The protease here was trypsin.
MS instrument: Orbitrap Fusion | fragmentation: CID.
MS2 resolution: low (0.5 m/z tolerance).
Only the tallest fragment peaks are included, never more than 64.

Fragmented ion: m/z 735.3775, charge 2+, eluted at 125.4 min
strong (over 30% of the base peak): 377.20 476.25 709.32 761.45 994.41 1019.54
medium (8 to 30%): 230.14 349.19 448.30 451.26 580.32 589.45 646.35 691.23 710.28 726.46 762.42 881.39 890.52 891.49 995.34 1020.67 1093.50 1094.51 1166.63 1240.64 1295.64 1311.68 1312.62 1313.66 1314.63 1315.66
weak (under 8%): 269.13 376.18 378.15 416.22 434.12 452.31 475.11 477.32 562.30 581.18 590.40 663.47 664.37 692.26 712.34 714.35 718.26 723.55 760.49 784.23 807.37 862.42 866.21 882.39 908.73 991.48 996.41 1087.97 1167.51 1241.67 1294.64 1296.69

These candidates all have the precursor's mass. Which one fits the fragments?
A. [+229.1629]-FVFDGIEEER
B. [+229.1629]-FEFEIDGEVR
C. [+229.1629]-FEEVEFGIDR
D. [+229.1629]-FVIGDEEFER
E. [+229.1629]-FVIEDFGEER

(D)

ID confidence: 99%
Fragment ions: 451.26 y3, 580.32 y4, 709.32 y5, 881.39 y7, 994.41 y8, 1093.50 y9, 377.20 b1, 476.25 b2, 589.45 b3, 646.35 b4, 761.45 b5, 890.52 b6, 1019.54 b7, 1166.63 b8, 1295.64 b9, 434.12 y3-NH3, 562.30 y4-H2O, 691.23 y5-H2O, 807.37 y6-NH3, 349.19 a1, 448.30 a2, 862.42 a6, 991.48 a7, 726.46 p-H2O^2+, 378.15 b1 M+1, 452.31 y3 M+1, 477.32 b2 M+1, 581.18 y4 M+1, 590.40 b3 M+1, 710.28 y5 M+1, 762.42 b5 M+1, 882.39 y7 M+1, 891.49 b6 M+1, 995.34 y8 M+1, 1020.67 b7 M+1, 1094.51 y9 M+1, 1167.51 b8 M+1, 1296.69 b9 M+1